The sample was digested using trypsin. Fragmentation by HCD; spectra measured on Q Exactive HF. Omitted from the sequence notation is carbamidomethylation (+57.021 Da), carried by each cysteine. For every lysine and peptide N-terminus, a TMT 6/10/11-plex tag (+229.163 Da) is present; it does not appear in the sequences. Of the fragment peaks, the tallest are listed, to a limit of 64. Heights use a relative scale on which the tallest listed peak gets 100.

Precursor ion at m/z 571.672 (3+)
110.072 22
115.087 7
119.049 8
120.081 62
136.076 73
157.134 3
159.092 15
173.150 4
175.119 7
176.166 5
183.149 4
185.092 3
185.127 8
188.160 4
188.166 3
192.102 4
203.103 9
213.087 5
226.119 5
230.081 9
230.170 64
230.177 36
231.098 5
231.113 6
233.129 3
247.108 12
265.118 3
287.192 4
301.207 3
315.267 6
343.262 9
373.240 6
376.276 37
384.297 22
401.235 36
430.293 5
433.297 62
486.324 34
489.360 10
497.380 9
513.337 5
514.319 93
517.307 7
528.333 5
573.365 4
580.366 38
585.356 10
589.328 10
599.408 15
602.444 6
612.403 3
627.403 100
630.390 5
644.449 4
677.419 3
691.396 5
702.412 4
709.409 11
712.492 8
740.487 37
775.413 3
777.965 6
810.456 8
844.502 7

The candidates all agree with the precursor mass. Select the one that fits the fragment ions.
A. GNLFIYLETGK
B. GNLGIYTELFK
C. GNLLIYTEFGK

Candidate C.

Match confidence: high, 99%
Peak assignments:
- imm F, 120.08
- imm Y, 136.08
- TE-28 internal, 203.10
- TE-18 internal, 213.09
- intact tag, 230.17
- TE internal, 231.10
- YT-18 internal, 247.11
- YT internal, 265.12
- b1, 287.19
- a2, 373.24
- y1, 376.28
- b2, 401.24
- y2, 433.30
- a3, 486.32
- b3, 514.32
- y3, 580.37
- a4, 599.41
- b4, 627.40
- y4-18, 691.40
- y4, 709.41
- a5, 712.49
- b5, 740.49
- y5, 810.46